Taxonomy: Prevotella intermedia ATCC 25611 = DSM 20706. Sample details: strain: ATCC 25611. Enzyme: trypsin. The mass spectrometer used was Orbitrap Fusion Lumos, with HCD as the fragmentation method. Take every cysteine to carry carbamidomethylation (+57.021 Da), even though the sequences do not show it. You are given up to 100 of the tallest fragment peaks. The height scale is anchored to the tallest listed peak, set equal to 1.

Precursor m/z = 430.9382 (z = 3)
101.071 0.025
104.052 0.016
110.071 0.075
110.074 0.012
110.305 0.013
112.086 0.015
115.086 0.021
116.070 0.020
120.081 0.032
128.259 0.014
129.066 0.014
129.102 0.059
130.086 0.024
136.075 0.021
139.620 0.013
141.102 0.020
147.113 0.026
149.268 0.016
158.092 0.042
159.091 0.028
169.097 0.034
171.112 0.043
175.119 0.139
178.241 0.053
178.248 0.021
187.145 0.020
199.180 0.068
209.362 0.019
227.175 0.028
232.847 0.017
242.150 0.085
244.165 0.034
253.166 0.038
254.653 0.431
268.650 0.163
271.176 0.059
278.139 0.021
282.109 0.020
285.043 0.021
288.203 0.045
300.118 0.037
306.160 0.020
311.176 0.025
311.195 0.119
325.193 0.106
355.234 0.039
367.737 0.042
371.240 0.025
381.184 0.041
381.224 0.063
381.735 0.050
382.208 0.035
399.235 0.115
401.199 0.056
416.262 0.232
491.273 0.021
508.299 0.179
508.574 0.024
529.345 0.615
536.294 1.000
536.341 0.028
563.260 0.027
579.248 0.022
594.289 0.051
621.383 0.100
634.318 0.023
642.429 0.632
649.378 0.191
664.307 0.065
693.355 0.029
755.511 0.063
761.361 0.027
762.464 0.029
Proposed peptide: LREHILLQLR (prob. 0.99)
Mods: none
Formula: C58H103N19O14
Calculated mass: 1289.7932 Da
Precursor mass error: -0.3 ppm
Matched intensity: 71%
Bond coverage: 7 of 9
Protein: Fructose-1,6-bisphosphatase class 3 (fbp, A0A2D3L4N5)
Location: 397-406
Protein's organism: Prevotella intermedia
What each peak is:
536.29 b4
642.43 y5
529.35 y4
416.26 y3
649.38 b5
508.30 a4
268.65 b4++
175.12 y1
399.24 b3
325.19 b5++
621.38 a5
242.15 LQ internal
110.07 immonium H
199.18 IL-CO internal
755.51 y6
381.22 b3-H2O
271.18 y2-NH3
381.74 b6++
288.20 y2
158.09 y1-NH3
355.23 LLQ internal
253.17 b2-NH3
382.21 b3-NH3
762.46 b6
227.18 IL internal
371.24 a3
101.07 immonium Q
112.09 immonium R-NH3